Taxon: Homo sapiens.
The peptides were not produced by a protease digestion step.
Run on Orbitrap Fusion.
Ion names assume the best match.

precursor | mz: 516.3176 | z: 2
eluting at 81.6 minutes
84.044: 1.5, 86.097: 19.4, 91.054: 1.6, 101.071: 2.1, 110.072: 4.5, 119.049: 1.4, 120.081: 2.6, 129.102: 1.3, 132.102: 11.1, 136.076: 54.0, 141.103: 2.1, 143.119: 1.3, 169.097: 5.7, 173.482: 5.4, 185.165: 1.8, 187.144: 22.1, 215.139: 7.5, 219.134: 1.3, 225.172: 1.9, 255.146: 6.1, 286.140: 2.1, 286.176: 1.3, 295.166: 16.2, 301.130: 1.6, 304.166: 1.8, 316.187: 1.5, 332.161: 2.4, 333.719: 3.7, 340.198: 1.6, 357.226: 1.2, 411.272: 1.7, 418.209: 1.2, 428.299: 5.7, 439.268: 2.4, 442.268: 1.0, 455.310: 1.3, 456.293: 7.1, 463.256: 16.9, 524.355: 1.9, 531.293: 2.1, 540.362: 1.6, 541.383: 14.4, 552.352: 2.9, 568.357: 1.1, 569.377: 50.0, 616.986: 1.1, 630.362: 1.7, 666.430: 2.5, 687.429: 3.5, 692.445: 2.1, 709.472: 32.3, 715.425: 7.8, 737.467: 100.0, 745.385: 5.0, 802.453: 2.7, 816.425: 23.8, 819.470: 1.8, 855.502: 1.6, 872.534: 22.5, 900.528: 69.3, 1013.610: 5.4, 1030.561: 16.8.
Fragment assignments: 86.097 -> imm L/I; 132.102 -> y1+; 136.076 -> imm Y; 141.103 -> internal-PA-CO; 169.097 -> internal-PA; 295.166 -> y2+; 332.161 -> internal-PAY; 333.719 -> b6++; 340.198 -> b3-NH3+; 357.226 -> b3+; 428.299 -> a4+; 439.268 -> b4-NH3+; 456.293 -> b4+; 463.256 -> y4+; 541.383 -> a5+; 552.352 -> b5-NH3+; 569.377 -> b5+; 666.430 -> b6+; 709.472 -> a7+; 737.467 -> b7+; 872.534 -> a8+; 900.528 -> b8+
Possible peptides:
1. RISVLPAYL, 99%
Elemental formula: C49H82N12O12
Calculated mass: 1030.6175 Da
Precursor mass error: +3.0 ppm
Protein: Cleavage and polyadenylation specificity factor subunit 1 (CPSF1, Q10570)
Location: 997-1005
Taxon: Homo sapiens
Neutral mass: 1030.621 Da